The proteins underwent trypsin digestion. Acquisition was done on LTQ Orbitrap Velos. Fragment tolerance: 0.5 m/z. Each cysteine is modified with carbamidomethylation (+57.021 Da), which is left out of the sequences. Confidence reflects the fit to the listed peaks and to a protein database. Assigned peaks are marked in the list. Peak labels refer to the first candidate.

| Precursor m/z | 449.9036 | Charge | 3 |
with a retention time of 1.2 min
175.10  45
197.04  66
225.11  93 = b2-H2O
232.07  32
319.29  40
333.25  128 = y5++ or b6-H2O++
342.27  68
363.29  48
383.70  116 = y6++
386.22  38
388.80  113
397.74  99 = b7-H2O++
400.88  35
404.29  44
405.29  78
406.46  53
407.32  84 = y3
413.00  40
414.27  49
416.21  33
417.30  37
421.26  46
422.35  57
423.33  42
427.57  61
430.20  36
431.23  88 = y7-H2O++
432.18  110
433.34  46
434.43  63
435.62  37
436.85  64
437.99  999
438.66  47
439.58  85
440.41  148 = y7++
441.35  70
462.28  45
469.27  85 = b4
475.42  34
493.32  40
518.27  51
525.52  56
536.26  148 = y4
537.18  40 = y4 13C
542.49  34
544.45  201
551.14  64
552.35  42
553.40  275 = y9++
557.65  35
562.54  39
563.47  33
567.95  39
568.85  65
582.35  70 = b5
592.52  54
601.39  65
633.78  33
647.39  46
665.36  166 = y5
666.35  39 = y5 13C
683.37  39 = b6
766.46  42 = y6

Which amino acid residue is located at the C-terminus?
Lysine, i.e. K.

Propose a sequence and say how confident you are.
ELPELTEEFIK (confidence 0.99)